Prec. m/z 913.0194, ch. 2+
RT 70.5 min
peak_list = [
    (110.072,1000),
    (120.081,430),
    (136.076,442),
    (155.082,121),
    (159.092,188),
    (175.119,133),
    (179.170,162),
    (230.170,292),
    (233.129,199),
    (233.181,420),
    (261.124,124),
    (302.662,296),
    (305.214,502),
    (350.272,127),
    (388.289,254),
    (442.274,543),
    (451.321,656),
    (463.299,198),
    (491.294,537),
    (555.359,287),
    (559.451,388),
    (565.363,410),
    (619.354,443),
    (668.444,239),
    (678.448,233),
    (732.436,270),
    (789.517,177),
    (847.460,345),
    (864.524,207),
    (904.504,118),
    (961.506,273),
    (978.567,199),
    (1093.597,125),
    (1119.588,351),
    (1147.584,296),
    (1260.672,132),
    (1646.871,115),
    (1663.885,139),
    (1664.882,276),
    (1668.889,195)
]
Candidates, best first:
1. [+304.2071]-WQLDNWLNK[+304.2071], very strong
Formula: C73[13C]14H131N17[15N]4O21 | Calculated mass: 1824.0179 Da | Mass error: +3.4 ppm | Explained intensity: 46% | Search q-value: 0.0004 | Source protein: AF4/FMR2 family member 4 (Aff4, Q9ESC8) | Precursor neutral mass: 1824.024 Da | Order taken from the database: none
Fragment assignments: 159.092 = Imm-W, 305.214 = intact tag, 451.321 = y1+, 463.299 = a1+, 491.294 = b1+, 565.363 = y2+, 619.354 = b2+, 678.448 = y3+, 732.436 = b3+, 847.460 = b4+, 864.524 = y4+, 904.504 = prec-NH3++, 961.506 = b5+, 978.567 = y5+, 1093.597 = y6+, 1119.588 = a6+, 1147.584 = b6+, 1260.672 = b7+

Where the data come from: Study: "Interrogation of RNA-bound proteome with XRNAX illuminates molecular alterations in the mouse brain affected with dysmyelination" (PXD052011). Sample from Mus musculus. Recorded for this sample: material: whole brain. Proteolysis was carried out with trypsin. These are HCD spectra acquired on Q Exactive HF-X.